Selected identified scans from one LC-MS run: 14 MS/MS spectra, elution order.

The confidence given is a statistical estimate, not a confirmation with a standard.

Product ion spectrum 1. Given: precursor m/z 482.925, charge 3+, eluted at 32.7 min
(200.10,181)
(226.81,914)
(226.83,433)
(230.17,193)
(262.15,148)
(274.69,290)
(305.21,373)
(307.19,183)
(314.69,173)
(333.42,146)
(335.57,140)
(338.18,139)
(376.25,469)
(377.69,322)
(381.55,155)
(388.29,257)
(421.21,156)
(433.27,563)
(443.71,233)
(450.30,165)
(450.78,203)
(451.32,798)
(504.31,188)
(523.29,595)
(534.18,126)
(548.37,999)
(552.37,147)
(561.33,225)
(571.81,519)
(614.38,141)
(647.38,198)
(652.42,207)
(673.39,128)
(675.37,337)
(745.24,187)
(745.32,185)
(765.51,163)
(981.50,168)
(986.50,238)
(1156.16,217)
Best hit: (tmtpro)-AM(ox)M(ox)NDPK(tmtpro)
ID confidence: fairly high, 95%
Marked peaks: 274.69: y2++, 305.21: cleaved tag, 376.25: b1, 451.32: y1, 523.29: b2, 548.37: y2

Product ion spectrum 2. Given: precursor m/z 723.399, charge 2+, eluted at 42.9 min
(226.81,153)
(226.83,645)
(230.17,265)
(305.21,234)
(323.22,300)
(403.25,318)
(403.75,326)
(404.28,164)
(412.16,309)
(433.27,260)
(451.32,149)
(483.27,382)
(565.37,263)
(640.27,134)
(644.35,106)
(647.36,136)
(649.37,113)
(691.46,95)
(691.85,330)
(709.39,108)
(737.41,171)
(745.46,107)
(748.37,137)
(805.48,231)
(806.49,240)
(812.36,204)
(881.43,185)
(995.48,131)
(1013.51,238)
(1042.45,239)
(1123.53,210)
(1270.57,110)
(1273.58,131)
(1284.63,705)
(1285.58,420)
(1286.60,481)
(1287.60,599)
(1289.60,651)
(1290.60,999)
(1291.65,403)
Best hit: (tmtpro)-QFEGDNK(tmtpro)
ID confidence: fairly high, 90%
Marked peaks: 305.21: cleaved tag, 433.27: b1, 451.32: y1, 565.37: y2, 709.39: b3, 737.41: y4, 881.43: b5, 995.48: b6, 1013.51: y6

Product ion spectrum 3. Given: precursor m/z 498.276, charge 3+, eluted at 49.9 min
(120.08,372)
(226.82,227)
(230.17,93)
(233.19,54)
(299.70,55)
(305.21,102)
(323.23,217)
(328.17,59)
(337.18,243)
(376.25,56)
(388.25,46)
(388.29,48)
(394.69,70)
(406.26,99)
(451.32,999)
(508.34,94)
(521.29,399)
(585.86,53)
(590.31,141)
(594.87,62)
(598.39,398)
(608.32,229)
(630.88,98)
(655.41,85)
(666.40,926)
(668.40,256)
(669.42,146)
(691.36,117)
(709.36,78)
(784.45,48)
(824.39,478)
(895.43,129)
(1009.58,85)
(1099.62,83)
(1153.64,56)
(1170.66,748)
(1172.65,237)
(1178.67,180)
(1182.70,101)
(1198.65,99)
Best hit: (tmtpro)-TDSTDAFK(tmtpro)
ID confidence: high, 99%
Marked peaks: 120.08: imm(F), 299.70: y2++, 305.21: cleaved tag, 406.26: b1, 451.32: y1, 521.29: b2, 590.31: b3-H2O, 598.39: y2, 608.32: b3, 691.36: b4-H2O, 709.36: b4, 784.45: y4, 824.39: b5, 895.43: b6

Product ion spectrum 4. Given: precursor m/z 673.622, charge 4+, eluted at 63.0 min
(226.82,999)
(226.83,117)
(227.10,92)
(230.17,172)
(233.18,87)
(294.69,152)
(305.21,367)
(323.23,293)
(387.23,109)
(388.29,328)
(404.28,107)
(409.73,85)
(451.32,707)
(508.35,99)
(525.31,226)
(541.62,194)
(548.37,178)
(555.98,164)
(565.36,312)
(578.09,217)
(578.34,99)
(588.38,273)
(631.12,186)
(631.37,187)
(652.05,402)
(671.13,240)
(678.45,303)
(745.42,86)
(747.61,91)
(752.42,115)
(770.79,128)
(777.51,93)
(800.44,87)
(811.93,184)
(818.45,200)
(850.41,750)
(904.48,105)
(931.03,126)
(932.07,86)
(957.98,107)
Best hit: (tmtpro)-VTDDDPENK(tmtpro)YEVLNK(tmtpro)
ID confidence: high, 99%
Marked peaks: 305.21: cleaved tag, 404.28: b1, 451.32: y1, 565.36: y2, 678.45: y3, 777.51: y4, 811.93: b9++, 850.41: b5, 957.98: b11++

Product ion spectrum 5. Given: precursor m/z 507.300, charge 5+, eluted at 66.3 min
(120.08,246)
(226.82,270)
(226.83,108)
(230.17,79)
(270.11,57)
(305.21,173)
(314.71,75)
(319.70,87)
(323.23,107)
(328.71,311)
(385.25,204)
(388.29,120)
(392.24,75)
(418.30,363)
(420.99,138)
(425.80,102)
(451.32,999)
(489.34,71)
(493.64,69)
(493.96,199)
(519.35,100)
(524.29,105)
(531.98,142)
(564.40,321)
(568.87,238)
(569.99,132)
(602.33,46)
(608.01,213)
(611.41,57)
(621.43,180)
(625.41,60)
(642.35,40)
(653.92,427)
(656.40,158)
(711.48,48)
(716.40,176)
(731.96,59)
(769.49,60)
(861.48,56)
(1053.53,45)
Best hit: (tmtpro)-LTHIYDK(tmtpro)NNNFLK(tmtpro)
ID confidence: high, 99%
Marked peaks: 120.08: imm(F), 305.21: cleaved tag, 319.70: b3-H2O++, 328.71: b3++, 385.25: b4++, 418.30: b1, 451.32: y1, 493.96: b7+++, 519.35: b2, 524.29: b6++, 531.98: b8+++, 564.40: y2, 569.99: b9+++, 608.01: b10+++, 656.40: b3, 711.48: y3, 769.49: b4

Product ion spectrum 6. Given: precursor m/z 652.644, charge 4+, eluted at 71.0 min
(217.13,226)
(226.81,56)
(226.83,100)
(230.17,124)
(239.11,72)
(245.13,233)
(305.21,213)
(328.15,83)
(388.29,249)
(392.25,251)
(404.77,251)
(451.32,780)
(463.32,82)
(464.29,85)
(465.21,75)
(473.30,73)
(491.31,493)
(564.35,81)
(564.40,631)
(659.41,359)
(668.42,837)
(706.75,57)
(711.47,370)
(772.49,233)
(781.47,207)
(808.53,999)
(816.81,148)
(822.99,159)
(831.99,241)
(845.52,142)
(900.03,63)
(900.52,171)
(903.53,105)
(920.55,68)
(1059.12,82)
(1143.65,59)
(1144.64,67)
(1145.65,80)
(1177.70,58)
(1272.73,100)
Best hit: (tmtpro)-SVPALMK(tmtpro)PETHPFIK(tmtpro)
ID confidence: high, 99%
Marked peaks: 217.13: int. PF-CO, 239.11: int. TH, 245.13: int. PF, 305.21: cleaved tag, 328.15: int. PET, 392.25: b1, 404.77: y4++, 451.32: y1, 463.32: a2, 465.21: int. PETH, 491.31: b2, 564.35: int. MK(tmtpro), 564.40: y2, 659.41: b4, 668.42: b7++, 711.47: y3, 772.49: b5, 781.47: b9++, 808.53: y4, 822.99: b10-H2O++, 831.99: b10++, 845.52: int. PALMK(tmtpro), 900.52: b11++, 903.53: b6, 1059.12: y13++, 1272.73: y8

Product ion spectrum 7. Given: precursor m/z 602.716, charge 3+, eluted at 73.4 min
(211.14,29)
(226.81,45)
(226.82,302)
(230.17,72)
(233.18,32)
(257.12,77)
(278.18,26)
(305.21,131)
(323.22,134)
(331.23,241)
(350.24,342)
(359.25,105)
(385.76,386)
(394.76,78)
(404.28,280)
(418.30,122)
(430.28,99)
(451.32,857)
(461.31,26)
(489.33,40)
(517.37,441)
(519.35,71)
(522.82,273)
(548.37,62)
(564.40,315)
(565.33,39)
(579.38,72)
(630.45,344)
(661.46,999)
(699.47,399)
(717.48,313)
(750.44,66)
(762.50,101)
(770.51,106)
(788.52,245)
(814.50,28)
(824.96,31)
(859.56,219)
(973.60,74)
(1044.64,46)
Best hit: (tmtpro)-VILSAANATPIK(tmtpro)
ID confidence: high, 99%
Marked peaks: 211.14: int. PI, 257.12: int. AAN, 305.21: cleaved tag, 331.23: y3++, 404.28: b1, 451.32: y1, 517.37: b2, 564.40: y2, 630.45: b3, 661.46: y3, 699.47: b4-H2O, 717.48: b4, 762.50: y4, 770.51: b5-H2O, 788.52: b5, 859.56: b6, 973.60: b7, 1044.64: b8

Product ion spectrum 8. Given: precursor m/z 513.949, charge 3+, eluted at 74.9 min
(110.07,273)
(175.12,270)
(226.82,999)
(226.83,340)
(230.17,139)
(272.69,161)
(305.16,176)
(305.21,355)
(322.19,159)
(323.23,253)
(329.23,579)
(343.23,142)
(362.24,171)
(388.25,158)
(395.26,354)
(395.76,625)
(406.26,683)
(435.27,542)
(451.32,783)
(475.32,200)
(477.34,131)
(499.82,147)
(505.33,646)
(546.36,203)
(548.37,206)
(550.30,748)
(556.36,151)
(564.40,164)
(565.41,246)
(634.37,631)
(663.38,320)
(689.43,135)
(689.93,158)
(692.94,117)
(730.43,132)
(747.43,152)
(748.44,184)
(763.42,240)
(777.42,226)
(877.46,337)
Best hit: (tmtpro)-TVEENLDLFR
ID confidence: high, 99%
Marked peaks: 175.12: y1, 305.16: y2-NH3, 305.21: cleaved tag, 322.19: y2, 406.26: b1, 435.27: y3, 477.34: a2, 505.33: b2, 550.30: y4, 634.37: b3, 663.38: y5, 763.42: b4, 777.42: y6, 877.46: b5

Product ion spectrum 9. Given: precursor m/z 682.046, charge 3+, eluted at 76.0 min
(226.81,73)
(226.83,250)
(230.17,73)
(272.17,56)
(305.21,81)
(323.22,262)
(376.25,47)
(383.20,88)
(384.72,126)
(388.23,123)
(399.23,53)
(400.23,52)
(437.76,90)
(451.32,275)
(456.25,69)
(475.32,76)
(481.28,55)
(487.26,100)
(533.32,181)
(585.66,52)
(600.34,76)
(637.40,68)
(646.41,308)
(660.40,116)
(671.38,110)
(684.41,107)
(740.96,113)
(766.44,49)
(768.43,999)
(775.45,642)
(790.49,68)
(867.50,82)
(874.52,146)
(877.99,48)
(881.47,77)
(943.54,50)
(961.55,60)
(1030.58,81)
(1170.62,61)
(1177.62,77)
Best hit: (tmtpro)-DLIEVSSEVPAISPQR
ID confidence: high, 99%
Marked peaks: 305.21: cleaved tag, 383.20: y3-NH3, 384.72: y7++, 400.23: y3, 487.26: y4, 533.32: b2, 600.34: y5, 646.41: b3, 671.38: y6, 768.43: y7, 775.45: b4, 867.50: y8, 874.52: b5, 943.54: b6-H2O, 961.55: b6, 1030.58: b7-H2O, 1170.62: y11, 1177.62: b8

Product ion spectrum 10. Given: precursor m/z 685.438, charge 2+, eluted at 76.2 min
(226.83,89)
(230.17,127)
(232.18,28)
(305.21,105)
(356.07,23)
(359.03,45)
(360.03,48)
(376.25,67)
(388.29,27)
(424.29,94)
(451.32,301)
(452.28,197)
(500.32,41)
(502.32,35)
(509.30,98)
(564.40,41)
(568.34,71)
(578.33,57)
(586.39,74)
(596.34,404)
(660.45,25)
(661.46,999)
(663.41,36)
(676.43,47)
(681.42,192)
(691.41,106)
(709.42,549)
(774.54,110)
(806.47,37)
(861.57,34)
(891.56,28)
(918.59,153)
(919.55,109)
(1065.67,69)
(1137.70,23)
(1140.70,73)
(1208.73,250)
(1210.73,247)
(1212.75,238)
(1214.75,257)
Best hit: (tmtpro)-FGSLPLK(tmtpro)
ID confidence: high, 99%
Marked peaks: 305.21: cleaved tag, 424.29: a1, 451.32: y1, 452.28: b1, 509.30: b2, 564.40: y2, 568.34: a3, 578.33: b3-H2O, 596.34: b3, 661.46: y3, 676.43: precursor-H2O++, 681.42: a4, 691.41: b4-H2O, 709.42: b4, 774.54: y4, 806.47: b5, 861.57: y5, 891.56: a6, 918.59: y6, 919.55: b6

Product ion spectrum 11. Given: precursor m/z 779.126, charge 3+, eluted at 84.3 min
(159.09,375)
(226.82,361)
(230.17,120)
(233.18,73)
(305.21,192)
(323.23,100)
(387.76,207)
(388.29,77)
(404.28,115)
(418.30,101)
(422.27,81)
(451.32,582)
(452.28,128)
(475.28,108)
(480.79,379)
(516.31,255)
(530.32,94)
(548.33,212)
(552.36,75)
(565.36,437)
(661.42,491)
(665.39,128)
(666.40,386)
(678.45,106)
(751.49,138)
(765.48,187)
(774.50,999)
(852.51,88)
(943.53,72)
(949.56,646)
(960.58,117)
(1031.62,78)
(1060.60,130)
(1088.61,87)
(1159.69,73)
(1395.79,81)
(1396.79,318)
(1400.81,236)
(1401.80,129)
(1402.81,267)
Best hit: (tmtpro)-AATILWAAGVQPSSINK(tmtpro)
ID confidence: high, 99%
Marked peaks: 159.09: imm(W), 305.21: cleaved tag, 451.32: y1, 475.28: y6++, 530.32: b3-H2O, 548.33: b3, 565.36: y2, 661.42: b4, 678.45: y3, 765.48: y4, 774.50: b5, 852.51: y5, 949.56: y6, 960.58: b6, 1031.62: b7, 1060.60: y7-NH3, 1159.69: b9

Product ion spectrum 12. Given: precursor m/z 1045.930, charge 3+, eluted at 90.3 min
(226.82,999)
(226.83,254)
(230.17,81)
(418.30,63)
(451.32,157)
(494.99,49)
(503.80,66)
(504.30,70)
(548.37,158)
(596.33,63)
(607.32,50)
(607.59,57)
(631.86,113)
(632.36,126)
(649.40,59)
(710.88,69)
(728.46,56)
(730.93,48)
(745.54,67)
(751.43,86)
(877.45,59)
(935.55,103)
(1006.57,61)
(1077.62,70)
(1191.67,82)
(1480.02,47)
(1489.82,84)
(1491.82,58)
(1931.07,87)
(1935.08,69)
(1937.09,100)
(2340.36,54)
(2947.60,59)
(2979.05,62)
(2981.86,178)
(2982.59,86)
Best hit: (tmtpro)-LFGEIAAANALSDVYAMGGK(tmtpro)PK(tmtpro)
ID confidence: fairly high, 90%
Marked peaks: 418.30: b1, 451.32: y1, 548.37: y2, 751.43: b4, 935.55: b6, 1077.62: b8, 1191.67: b9

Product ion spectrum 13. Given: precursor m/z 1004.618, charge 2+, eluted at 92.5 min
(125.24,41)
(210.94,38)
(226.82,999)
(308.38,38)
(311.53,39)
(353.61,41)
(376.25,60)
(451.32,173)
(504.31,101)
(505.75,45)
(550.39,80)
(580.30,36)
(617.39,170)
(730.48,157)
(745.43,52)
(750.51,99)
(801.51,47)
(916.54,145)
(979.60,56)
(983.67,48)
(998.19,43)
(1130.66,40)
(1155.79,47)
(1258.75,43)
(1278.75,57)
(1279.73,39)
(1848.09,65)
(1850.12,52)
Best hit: (tmtpro)-AQIIADITQSLVK(tmtpro)
ID confidence: high, 99%
Marked peaks: 376.25: b1, 451.32: y1, 504.31: b2, 550.39: y2, 617.39: b3, 730.48: b4, 750.51: y4, 801.51: b5, 916.54: b6, 979.60: y6, 1130.66: b8, 1258.75: b9, 1278.75: y9

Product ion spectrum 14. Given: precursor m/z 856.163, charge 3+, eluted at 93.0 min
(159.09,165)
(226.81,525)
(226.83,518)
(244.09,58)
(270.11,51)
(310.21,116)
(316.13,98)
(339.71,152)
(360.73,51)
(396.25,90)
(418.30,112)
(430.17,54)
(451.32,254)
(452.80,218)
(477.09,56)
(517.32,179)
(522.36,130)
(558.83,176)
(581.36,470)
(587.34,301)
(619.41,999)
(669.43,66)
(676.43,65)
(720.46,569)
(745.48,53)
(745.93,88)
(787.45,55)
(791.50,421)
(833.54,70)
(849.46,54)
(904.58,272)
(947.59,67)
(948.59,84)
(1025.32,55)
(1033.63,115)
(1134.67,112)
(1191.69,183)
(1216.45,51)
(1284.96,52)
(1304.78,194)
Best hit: (tmtpro)-LYPLLETGLWENITPAK(tmtpro)
ID confidence: high, 99%
Marked peaks: 159.09: imm(W), 244.09: int. EN, 310.21: y3++, 316.13: int. WE, 360.73: y4++, 418.30: b1, 430.17: int. WEN, 451.32: y1, 522.36: y2, 581.36: b2, 619.41: y3, 720.46: y4, 791.50: b4, 833.54: y5, 904.58: b5, 947.59: y6, 1033.63: b6, 1134.67: b7, 1191.69: b8, 1304.78: b9

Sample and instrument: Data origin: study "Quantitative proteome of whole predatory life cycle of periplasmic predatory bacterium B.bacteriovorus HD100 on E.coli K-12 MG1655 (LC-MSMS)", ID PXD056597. Derived from Bdellovibrio bacteriovorus HD100. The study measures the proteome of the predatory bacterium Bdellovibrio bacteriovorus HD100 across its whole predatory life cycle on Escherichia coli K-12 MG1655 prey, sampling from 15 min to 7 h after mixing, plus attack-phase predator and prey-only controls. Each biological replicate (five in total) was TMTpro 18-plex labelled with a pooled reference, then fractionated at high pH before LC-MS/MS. Recorded for this sample: strain: HD100 and K-12 MG1655; material: cell pellet; genotype: wild type; medium: Ca/HEPES buffer. Digestion of the proteins employed trypsin. Analysis was carried out on Orbitrap Fusion Lumos.